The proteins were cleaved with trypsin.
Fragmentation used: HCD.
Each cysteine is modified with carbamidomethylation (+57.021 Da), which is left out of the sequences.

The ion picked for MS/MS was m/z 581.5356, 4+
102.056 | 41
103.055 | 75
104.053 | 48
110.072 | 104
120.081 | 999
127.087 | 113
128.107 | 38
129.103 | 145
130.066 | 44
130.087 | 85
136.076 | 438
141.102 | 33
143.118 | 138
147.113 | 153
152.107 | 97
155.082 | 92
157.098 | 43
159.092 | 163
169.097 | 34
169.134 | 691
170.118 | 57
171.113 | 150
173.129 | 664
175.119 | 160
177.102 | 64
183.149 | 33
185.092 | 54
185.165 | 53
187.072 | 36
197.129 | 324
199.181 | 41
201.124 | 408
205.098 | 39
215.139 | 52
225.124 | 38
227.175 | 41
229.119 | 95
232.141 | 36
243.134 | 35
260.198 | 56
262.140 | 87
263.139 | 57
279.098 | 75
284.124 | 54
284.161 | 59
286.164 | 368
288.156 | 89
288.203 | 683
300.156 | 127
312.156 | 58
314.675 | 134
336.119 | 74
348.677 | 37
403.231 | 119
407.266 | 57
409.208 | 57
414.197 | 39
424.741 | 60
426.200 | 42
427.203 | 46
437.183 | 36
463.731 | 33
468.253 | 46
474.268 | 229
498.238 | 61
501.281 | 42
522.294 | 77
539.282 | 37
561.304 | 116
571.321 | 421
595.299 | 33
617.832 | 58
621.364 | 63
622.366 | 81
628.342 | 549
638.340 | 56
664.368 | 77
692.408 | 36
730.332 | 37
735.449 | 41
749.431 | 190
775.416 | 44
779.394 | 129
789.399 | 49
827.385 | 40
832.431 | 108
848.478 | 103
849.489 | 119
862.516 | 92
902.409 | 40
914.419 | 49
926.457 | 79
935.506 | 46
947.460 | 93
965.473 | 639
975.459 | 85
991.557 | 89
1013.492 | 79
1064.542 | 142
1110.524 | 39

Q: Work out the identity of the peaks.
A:
175.119,y1+
288.203,y2+
403.231,y3+
474.268,y4+
571.321,y5+
286.164,y5++
628.342,y6+
314.675,y6++
775.416,y7+
832.431,y8+
947.460,y9+
1110.524,y10+
201.124,b2+
288.156,b3+
173.129,a2+
127.087,int(GP-CO)
141.102,int(PA-CO)
155.082,int(GP)
157.098,int(SP-CO)
169.097,int(PA)
169.134,int(PV-CO)
177.102,int(GF-CO)
185.092,int(SP)
187.072,int(AD)
197.129,int(PV)
205.098,int(GF)
229.119,int(DL)
263.139,int(VY)
279.098,int(YD)
284.124,int(PAD)
284.161,int(SPV)
300.156,int(ADL)
336.119,int(YDG)
595.299,int(PVFNH)
104.053,M immonium
110.072,H immonium
120.081,F immonium
136.076,Y immonium

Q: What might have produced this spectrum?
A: SLSPVFNHTMVYDGFGPADLR, 99%

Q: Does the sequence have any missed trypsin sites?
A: Count: 0.

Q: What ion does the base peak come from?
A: m/z 120.081: F immonium, the immonium ion of phenylalanine.

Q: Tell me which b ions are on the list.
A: b2 and b3.

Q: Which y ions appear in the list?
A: y1, y2, y3, y4, y5, y6, y7, y8, y9 and y10.